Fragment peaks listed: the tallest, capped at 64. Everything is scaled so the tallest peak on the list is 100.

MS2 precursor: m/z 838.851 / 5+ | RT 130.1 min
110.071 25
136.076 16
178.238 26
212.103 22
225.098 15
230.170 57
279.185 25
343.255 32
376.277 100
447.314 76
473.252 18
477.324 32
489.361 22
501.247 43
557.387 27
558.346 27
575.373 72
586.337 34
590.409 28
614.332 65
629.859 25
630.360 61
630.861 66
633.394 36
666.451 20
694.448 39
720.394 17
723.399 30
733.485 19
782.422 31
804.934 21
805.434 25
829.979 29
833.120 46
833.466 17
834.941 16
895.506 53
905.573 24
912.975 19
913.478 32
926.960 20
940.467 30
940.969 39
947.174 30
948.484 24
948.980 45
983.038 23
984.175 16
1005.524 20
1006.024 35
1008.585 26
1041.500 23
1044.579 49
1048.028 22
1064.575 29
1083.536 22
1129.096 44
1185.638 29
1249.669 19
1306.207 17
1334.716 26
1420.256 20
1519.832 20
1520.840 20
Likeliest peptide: LYSHIPALLNTQPMLQLEYTATDRHPQALEAVQAK(tmt)
Posterior probability: 90%
Theoretical neutral mass: 4189.2197 Da
Explained intensity: 43%
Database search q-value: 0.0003
Observed mass: 4189.219 Da
Residues the ladder does not order: L1-H4, P6-A7, N10-Q12, P13-M14, T20-V32
Matched peaks: y_1 (376.277) | y_2 (447.314) | y_3 (575.373) | y_16^2 (983.038) | y_17^2 (1064.575) | y_18^2 (1129.096) | y_19^2 (1185.638) | y_20^2 (1249.669) | y_21^2 (1306.207) | y_23^2 (1420.256) | y_23^3 (947.174) | b_4 (501.247) | b_5 (614.332) | b_7 (782.422) | b_8 (895.506) | b_9 (1008.585) | y_3-NH3 (558.346) | b_12-NH3 (1334.716) | a_4 (473.252) | a_5 (586.337) | imm. H (110.071) | imm. Y (136.076) | whole tag (230.170)

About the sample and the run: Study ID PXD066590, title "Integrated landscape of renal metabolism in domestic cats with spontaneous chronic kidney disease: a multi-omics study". The analysed material came from Felis catus. Experimental condition: material: kidney medulla. Proteolysis: trypsin. Spectrometer: Orbitrap Fusion Lumos.